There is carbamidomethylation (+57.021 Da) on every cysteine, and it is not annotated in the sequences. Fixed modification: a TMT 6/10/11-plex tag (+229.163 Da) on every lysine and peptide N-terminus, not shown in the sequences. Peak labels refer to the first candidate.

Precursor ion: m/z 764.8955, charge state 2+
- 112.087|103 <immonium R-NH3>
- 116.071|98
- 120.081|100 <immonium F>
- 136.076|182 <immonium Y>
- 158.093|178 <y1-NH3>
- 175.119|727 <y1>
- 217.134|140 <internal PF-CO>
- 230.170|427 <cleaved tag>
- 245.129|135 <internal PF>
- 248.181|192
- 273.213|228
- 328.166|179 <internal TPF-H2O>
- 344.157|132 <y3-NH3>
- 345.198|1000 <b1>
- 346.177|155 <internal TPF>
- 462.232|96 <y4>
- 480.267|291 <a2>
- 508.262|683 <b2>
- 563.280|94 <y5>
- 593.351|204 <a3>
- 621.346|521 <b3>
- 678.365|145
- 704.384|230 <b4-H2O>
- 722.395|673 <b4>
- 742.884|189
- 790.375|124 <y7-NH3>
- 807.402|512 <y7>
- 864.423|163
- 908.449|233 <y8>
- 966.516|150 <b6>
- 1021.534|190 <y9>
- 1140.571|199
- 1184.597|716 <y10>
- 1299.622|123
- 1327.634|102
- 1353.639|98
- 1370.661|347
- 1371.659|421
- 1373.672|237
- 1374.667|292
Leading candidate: DYITPFTTGER (very strong, 99%)
Mods: only the fixed ones; Precursor error: -0.5 ppm; Share of listed intensity explained: 74%; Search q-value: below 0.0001; Source protein: Short-chain specific acyl-CoA dehydrogenase, mitochondrial (Arc42, Q9VDT1); Position in protein: 131-141; Organism: Drosophila melanogaster; Precursor neutral mass: 1527.776 Da; Order not fixed by the main ion series: P5-F6, T8-E10

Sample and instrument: Derived from Drosophila melanogaster. The sample: extract: iPOND streptavidin pull-down of EdU-labelled nascent chromatin; multiplexed conditions: EdU pulse and thymidine chase replicates. Enzyme used for proteolysis: trypsin. Fragment ions were generated by HCD.